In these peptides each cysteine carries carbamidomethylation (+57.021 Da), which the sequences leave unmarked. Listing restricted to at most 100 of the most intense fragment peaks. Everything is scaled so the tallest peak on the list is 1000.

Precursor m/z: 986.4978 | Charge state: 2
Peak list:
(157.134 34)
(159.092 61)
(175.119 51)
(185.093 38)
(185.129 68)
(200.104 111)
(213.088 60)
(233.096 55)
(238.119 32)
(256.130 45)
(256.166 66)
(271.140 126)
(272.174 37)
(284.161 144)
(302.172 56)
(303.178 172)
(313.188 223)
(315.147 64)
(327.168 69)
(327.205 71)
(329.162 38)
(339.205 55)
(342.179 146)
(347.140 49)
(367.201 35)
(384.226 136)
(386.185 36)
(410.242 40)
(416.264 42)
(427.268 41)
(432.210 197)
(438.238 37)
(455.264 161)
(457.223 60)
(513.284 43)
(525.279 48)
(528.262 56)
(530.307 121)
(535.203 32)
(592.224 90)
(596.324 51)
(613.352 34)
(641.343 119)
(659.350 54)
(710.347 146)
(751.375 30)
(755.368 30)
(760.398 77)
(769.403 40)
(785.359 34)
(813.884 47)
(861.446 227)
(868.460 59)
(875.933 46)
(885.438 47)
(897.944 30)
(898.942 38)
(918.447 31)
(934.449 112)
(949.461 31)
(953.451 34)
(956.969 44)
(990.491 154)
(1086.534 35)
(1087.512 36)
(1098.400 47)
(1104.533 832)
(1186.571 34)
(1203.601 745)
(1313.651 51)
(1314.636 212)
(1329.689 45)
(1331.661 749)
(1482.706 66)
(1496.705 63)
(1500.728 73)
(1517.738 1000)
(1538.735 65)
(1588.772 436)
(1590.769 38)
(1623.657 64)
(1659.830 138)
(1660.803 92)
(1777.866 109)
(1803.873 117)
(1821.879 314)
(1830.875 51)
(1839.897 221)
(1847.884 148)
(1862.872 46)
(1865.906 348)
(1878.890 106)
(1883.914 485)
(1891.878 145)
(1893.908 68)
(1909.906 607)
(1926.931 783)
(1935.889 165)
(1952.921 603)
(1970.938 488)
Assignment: IAQAAWQVNETTENIGAR, 99%
PTMs: none
Elemental formula: C84H134N26O29
Monoisotopic mass: 1970.9810 Da
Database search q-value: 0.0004
Source protein: ATP-dependent protease ATPase subunit HslU (hslU, A0A144L5S5)
Observed mass: 1970.981 Da
Residues whose order the peaks leave open: I1-A2, G16-A17
Matched peaks:
157.13	a_2
159.09	W immonium
175.12	y_1
185.13	b_2
200.10	internal AQ
271.14	internal AQA
303.18	y_3
313.19	b_3
315.15	internal WQ
329.16	internal AAW
342.18	internal QVN
367.20	b_4-17
384.23	b_4
386.19	internal AWQ
416.26	y_4
427.27	a_5
438.24	b_5-17
455.26	b_5
457.22	internal QAAW
513.28	y_5-17
528.26	internal WQVN
530.31	y_5
613.35	a_6
641.34	b_6
659.35	y_6
760.40	y_7
769.40	b_7
861.45	y_8
885.44	y_16-18^2
990.49	y_9
1087.51	y_10-17
1104.53	y_10
1186.57	y_11-17
1203.60	y_11
1313.65	b_12
1314.64	y_12-17
1331.66	y_12
1500.73	y_13-17
1517.74	y_13
1538.74	b_14-18
1588.77	y_14
1659.83	y_15

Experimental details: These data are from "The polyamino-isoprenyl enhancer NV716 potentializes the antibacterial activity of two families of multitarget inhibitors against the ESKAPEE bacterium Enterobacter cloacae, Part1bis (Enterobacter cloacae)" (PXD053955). Source organism: Enterobacter cloacae. Experimental condition: strain: ATCC 23355; material: cell lysate; extract: streptavidin enrichment of click-labelled proteins. Digest: trypsin. Spectra from Q Exactive Plus. Multiply charged fragments may be listed at their singly charged m/z, since the data were charge-deconvoluted.